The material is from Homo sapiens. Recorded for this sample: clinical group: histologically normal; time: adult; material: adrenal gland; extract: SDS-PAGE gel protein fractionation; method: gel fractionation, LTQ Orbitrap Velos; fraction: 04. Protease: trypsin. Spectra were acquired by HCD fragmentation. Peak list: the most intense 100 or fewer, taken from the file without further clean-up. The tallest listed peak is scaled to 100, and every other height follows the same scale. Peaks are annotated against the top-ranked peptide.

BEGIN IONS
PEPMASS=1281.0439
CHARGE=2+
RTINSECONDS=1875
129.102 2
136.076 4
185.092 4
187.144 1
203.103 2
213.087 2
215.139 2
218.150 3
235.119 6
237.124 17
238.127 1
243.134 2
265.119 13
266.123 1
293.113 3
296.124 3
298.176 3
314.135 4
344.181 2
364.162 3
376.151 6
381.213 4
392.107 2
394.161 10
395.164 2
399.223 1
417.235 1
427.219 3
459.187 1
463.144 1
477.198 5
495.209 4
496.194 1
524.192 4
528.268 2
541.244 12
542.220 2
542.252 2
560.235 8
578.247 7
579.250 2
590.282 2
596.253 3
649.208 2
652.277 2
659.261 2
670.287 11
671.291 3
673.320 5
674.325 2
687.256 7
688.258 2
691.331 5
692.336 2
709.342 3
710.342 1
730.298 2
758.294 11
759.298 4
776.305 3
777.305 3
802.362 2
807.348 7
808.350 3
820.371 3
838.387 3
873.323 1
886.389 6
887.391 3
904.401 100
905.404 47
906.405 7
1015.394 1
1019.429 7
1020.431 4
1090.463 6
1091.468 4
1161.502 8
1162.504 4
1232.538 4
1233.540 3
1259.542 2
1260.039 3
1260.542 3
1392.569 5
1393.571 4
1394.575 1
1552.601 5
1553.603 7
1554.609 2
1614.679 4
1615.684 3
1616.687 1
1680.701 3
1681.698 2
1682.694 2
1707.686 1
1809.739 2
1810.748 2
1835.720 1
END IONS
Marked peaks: 218.150 y2, 381.213 y3, 541.244 y4, 670.287 y5, 807.348 y6, 904.401 y7, 1019.429 y8, 1090.463 y9, 1161.502 y10, 1232.538 y11, 1392.569 y12, 1552.601 y13, 265.119 b2, 394.161 b3, 495.209 b4, 596.253 b5, 709.342 b6, 838.387 b7, 129.102 y1-H2O, 652.277 y5-H2O, 886.389 y7-H2O, 1835.720 y15-NH3, 376.151 b3-H2O, 477.198 b4-H2O, 578.247 b5-H2O, 691.331 b6-H2O, 820.371 b7-H2O, 237.124 a2, 185.092 internal-DP-CO, 187.144 internal-TL-CO, 203.103 internal-TT, 213.087 internal-DP, 215.139 internal-TL, 235.119 internal-PH, 243.134 internal-LE, 293.113 internal-YE, 344.181 internal-TLE, 364.162 internal-PHE, 392.107 internal-C[Carbamidomethyl]C[Carbamidomethyl]A, 463.144 internal-C[Carbamidomethyl]C[Carbamidomethyl]AA, 524.192 internal-PHEC[Carbamidomethyl], 687.256 internal-PHEC[Carbamidomethyl]Y, 758.294 internal-PHEC[Carbamidomethyl]YA, 136.076 immonium Y, 238.127 a2 13C, 266.123 b2 13C, 395.164 b3 13C, 542.252 y4 13C, 579.250 b5-H2O 13C, 671.291 y5 13C, 688.258 internal-PHEC[Carbamidomethyl]Y 13C, 692.336 b6-H2O 13C, 710.342 b6 13C, 759.298 internal-PHEC[Carbamidomethyl]YA 13C, 808.350 y6 13C, 887.391 y7-H2O 13C, 905.404 y7 13C, 906.405 y7 13C2, 1020.431 y8 13C, 1091.468 y9 13C, 1162.504 y10 13C, 1233.540 y11 13C, 1393.571 y12 13C, 1394.575 y12 13C2, 1553.603 y13 13C, 1554.609 y13 13C2
What it could be:
- TYETTLEK[Carbamyl]C[Carbamidomethyl]C[Carbamidomethyl]AAADPHEC[Carbamidomethyl]YAK | 99%
Monoisotopic mass: 2560.0669 Da
Matched intensity: 84%
From protein: Albumin (ALB, P02768)
Position in protein: 376-396
Observed mass: 2560.073 Da
Residues whose order the peaks leave open: T1-Y2, A20-K21